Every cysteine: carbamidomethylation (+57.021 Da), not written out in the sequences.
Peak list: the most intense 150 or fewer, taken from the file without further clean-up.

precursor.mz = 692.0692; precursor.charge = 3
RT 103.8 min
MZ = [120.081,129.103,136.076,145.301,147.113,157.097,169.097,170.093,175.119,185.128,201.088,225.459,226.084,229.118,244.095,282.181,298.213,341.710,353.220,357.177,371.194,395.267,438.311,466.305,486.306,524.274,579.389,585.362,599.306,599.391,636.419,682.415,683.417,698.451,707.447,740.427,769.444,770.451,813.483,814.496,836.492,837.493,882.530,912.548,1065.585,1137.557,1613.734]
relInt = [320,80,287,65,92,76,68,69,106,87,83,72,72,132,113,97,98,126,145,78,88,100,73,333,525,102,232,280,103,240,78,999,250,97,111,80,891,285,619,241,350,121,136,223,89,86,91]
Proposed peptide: APIAILGAEIDQLSPPELVK, probability 90%
Monoisotopic mass: 2073.1722 Da | Precursor mass error: +6.6 ppm | From protein: Dienelactone hydrolase domain-containing protein (LOC101244119, A0A3Q7I6S0) | Observed mass: 2073.186 Da
Assignments: 682.415 y6; 769.444 y7; 836.492 b9; 466.305 b5; 770.451 y7 isotope; 585.362 y5; 683.417 y6 isotope; 579.389 b6; 353.220 b4; 882.530 y8; 229.118 int(ID); 341.710 y6^2; 837.493 b9 isotope; 244.095 int(DQ); 707.447 b8; 395.267 int(PIAI); 298.213 int(IAI); 282.181 b3; 147.113 y1; 371.194 int(LGAE); 185.128 int(IA); 201.088 int(AE); 129.103 y1-18; 636.419 b7; 357.177 int(IDQ); 438.311 a5; 169.097 b2

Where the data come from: The sample was prepared from Solanum lycopersicum. Proteomes of tomato Micro-Tom wild type and gh3 mutant stamens are compared. Stamens from 10 mm buds were sampled under normal conditions and after 5 days of heat stress. The design tests genotype and heat effects. Conditions of this sample: strain: Micro-Tom; material: stamens from 10 mm floral buds. Digested with trypsin. The data come from Q Exactive.